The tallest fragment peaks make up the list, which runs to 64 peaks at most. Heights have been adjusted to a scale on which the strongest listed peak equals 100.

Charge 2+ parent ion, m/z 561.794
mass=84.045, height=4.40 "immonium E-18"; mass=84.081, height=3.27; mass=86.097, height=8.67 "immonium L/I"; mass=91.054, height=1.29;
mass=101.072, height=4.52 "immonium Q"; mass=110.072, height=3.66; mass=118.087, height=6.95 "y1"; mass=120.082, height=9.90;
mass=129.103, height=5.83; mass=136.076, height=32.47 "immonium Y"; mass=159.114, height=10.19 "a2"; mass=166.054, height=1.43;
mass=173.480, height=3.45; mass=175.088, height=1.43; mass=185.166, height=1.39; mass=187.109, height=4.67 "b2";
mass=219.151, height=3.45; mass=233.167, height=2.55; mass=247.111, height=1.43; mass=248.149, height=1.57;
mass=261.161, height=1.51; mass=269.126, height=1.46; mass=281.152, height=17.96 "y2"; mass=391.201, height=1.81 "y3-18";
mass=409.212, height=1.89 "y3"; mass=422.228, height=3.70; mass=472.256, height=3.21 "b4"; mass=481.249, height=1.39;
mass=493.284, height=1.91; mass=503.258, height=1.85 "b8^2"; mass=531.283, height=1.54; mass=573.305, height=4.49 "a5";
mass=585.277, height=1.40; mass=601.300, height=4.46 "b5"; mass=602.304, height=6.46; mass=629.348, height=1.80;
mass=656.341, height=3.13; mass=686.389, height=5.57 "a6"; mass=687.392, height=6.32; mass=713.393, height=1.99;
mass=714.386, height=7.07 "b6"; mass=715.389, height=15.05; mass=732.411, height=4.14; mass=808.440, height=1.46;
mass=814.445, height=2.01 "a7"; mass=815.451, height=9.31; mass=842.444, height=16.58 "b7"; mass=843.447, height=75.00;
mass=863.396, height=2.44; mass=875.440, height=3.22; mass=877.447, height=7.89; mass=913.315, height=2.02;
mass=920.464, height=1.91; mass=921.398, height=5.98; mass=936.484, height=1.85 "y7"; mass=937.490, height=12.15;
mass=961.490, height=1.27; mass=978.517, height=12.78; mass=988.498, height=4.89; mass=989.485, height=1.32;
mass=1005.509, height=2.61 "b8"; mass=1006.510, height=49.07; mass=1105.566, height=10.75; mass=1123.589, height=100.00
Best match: SVEREIQYV (firm, 99%)
Chemical formula: C49H79N13O17; Theoretical neutral mass: 1121.5717 Da; Matched intensity: 27%; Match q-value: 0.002; Protein match: Cyclic AMP-dependent transcription factor ATF-5 (ATF5, Q9Y2D1); Position in protein: 256-264; Taxon: Homo sapiens

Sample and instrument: The sample was taken from Homo sapiens. Digestion enzyme: none used. Note that the instrument was Orbitrap Fusion.